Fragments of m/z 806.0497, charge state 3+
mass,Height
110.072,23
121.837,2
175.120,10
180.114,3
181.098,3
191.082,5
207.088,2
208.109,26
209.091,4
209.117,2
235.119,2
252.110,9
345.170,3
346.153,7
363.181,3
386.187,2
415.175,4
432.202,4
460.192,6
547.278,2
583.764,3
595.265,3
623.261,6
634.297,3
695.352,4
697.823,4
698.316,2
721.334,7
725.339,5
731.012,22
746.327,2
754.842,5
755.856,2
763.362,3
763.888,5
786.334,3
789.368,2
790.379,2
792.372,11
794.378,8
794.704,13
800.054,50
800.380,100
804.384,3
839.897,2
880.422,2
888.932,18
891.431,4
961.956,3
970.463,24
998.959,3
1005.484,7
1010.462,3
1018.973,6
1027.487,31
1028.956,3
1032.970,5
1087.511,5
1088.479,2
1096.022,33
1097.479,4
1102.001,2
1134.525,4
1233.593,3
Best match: QPHNYYSHRVENVASSSGPMR (prob. 0.99)
PTMs: none
Molecular formula: C102H154N34O33S
Calculated mass: 2415.1138 Da
Mass error: +5.6 ppm
Share of listed intensity explained: 85%
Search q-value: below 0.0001
Source protein: Laminin subunit beta-3 (LAMB3, Q13751)
Protein's organism: Homo sapiens
Neutral mass: 2415.127 Da
Peak identities: 800.380 = parent-NH3^3; 800.054 = parent-H2O^3; 1096.022 = y19^2; 1027.487 = y18^2; 208.109 = b2-H2O; 970.463 = y17^2; 110.072 = Imm-H; 731.012 = y19^3; 888.932 = y16^2; 792.372 = y8; 175.120 = y1; 252.110 = int(HN); 721.334 = y7; 346.153 = b3-NH3; 1005.484 = y10; 460.192 = b4-NH3; 623.261 = b5-NH3; 1018.973 = y18-NH3^2; 763.888 = y14^2; 754.842 = b12-NH3^2; 1087.511 = y19-NH3^2; 415.175 = int(HNY); 1134.525 = y11; 209.091 = b2-NH3; 891.431 = y9; 695.352 = y13^2; 697.823 = b11-NH3^2; 1233.593 = y12; 804.384 = b13-NH3^2; 363.181 = b3; 583.764 = b9-NH3^2; 998.959 = b18-NH3^2; 345.170 = b3-H2O; 961.956 = y17-NH3^2; 634.297 = y6; 763.362 = b12^2; 786.334 = b6-NH3; 880.422 = y16-NH3^2; 386.187 = y3-NH3; 235.119 = int(PH); 839.897 = b14-NH3^2

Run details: The sample derives from Homo sapiens. Sample conditions: material: integrin adhesion complexes from keratinocytes; time: 72 h culture; extract: DTBP-crosslinked integrin adhesion complex isolation, in-gel trypsin digestion. The proteins underwent trypsin digestion. Recorded on Q Exactive HF.